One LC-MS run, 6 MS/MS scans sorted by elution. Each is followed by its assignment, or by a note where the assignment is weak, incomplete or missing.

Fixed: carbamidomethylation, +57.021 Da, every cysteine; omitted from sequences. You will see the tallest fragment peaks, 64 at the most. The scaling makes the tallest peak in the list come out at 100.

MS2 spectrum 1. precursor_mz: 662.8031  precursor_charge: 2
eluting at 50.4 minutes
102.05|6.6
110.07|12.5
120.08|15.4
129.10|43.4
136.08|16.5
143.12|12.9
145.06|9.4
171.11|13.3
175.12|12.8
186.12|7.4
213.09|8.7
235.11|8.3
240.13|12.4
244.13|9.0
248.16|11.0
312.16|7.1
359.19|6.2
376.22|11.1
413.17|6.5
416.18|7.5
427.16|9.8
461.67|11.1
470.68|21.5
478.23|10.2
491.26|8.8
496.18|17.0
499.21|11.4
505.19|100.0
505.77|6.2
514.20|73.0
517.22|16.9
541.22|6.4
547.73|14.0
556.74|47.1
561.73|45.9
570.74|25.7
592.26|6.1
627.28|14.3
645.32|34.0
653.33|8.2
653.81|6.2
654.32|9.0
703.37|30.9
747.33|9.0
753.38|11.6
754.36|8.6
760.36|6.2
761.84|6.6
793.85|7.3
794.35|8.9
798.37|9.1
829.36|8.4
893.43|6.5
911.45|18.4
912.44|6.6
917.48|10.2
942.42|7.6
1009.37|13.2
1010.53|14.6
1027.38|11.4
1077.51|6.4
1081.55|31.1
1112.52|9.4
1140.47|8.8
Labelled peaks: -
Proposed sequence: no confident match
Observed mass: 1323.592 Da

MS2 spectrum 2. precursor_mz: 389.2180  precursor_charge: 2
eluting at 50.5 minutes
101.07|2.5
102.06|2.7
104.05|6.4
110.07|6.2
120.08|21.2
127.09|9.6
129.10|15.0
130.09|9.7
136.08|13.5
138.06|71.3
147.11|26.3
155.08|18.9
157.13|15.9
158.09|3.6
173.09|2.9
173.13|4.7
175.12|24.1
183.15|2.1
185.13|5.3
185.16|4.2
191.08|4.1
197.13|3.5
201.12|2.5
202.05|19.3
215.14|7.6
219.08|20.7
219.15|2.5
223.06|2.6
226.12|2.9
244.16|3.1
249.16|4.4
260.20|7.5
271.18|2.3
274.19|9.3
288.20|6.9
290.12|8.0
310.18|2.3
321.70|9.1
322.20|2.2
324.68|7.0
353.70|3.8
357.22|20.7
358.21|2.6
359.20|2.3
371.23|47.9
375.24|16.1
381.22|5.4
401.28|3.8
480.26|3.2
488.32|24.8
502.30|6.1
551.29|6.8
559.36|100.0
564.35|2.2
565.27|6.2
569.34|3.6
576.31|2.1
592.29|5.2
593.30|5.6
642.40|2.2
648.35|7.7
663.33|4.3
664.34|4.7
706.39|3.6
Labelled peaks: 175.12 [y1]; 288.20 [y2]; 375.24 [y3]; 488.32 [y4]; 559.36 [y5]; 706.39 [y6]; 353.70 [y6++]; 219.08 [b2]; 290.12 [b3]; 158.09 [y1-NH3]; 271.18 [y2-NH3]; 358.21 [y3-NH3]; 642.40 [y6-CH4SO]; 321.70 [y6-CH4SO++]; 155.08 [b2-CH4SO]; 226.12 [b3-CH4SO]; 191.08 [a2]; 357.22 [precursor-CH4SO++]; 104.05 [imm M]
Proposed sequence: AM(ox)ALSLR
Certainty: 95%
Explained intensity: 41%
Backbone bonds with an ion: 6 of 6
Observed mass: 776.421 Da
Order not fixed by the main ion series: none

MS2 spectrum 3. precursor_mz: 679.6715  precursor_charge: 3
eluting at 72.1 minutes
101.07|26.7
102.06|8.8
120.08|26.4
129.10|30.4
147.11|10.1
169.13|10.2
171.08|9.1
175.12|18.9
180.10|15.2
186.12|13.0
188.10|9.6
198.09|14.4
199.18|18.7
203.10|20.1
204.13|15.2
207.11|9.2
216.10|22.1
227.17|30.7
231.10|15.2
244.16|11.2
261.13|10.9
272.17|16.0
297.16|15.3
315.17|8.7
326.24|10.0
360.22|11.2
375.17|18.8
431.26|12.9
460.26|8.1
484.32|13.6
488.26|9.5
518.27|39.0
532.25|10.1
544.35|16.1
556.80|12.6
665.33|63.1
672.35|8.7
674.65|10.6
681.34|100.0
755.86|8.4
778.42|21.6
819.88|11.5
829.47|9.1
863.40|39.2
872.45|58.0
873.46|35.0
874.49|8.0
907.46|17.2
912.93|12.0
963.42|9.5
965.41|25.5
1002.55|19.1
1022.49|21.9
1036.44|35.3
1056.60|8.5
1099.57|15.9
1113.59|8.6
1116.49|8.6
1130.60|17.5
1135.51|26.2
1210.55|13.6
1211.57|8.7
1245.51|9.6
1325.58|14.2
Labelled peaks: -
Proposed sequence: not identified
Observed mass: 2035.993 Da

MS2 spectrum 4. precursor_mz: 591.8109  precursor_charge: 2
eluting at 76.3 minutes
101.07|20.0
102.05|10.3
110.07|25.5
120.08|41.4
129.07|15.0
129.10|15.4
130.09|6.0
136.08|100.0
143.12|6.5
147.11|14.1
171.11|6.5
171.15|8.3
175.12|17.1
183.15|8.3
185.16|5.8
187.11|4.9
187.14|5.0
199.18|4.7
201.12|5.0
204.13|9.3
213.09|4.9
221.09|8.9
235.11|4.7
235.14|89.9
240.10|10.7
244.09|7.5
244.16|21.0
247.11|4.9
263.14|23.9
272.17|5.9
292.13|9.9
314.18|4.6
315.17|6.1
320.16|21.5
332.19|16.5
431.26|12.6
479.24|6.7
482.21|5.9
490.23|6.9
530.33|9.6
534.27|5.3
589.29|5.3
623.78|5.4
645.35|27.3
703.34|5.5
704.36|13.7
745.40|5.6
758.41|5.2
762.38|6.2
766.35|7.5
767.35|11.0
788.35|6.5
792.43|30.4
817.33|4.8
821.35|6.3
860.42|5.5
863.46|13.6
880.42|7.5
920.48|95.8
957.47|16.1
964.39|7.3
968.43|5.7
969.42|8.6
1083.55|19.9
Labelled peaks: -
Proposed sequence: unassigned
Observed mass: 1181.607 Da

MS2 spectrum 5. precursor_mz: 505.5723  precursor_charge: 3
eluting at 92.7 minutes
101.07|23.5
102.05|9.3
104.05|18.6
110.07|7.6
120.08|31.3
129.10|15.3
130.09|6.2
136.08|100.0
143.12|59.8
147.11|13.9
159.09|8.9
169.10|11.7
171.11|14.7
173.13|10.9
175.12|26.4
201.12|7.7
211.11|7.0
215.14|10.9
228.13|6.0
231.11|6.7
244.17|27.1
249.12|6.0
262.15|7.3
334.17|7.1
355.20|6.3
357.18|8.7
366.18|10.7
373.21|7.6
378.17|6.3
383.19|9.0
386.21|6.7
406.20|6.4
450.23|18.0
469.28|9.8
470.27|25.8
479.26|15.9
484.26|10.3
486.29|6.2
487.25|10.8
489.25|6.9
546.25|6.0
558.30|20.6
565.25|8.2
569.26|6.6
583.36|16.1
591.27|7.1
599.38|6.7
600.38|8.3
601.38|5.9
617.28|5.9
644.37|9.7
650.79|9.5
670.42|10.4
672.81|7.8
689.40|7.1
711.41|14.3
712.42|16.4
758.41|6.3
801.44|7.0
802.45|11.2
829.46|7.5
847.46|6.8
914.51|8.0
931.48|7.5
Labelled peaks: -
Proposed sequence: unknown
Observed mass: 1513.695 Da
Part of the spectrum fits: RAEILQMALLEPK (3+, m/z 504.63): 147.11 [y1]; 244.17 [y2]; 373.21 [y3]; 470.27 [b4]; 486.29 [y4]; 583.36 [b5]; 599.38 [y5]; 670.42 [y6]; 711.41 [b6]

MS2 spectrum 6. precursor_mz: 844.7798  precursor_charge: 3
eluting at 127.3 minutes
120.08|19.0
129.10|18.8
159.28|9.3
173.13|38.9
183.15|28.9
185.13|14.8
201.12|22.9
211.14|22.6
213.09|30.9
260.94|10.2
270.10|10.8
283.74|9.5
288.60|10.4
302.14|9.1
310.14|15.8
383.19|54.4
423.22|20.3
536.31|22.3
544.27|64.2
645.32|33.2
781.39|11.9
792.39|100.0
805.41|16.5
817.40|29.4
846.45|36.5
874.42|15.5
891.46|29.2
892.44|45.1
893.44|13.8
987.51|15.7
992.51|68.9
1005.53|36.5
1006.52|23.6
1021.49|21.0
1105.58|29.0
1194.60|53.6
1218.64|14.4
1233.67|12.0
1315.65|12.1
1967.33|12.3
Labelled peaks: 544.27 [y5]; 645.32 [y6]; 792.39 [y7]; 891.46 [y8]; 992.51 [y9]; 1105.58 [y10]; 201.12 [b2]; 892.44 [b9]; 1005.53 [b10]; 129.10 [y1-H2O]; 874.42 [b9-H2O]; 987.51 [b10-H2O]; 173.13 [a2]; 183.15 [int LP-CO]; 211.14 [int LP]; 213.09 [int PD]; 310.14 [int PDP]; 536.31 [int PDPII]; 120.08 [imm F]
Proposed sequence: TVYGLSDGVLPDPIITVFTPDANK
Certainty: 90%
Explained intensity: 62%
Backbone bonds with an ion: 9 of 23
Observed mass: 2531.318 Da
Order not fixed by the main ion series: T1-V2, Y3-V9, P11-I14, P20-K24

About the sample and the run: FASP (pure cultures, matrix 1) or S-Trap (matrices 2, 3) lysis and tryptic digestion, C18 desalting; peptides mixed at defined ratios; 1 µg on 75 cm C18 nanoLC, 140 min gradient, Orbitrap Exploris 480 DDA top15. The digesting enzyme was trypsin. How were the spectra acquired? On Orbitrap Exploris 480, using HCD.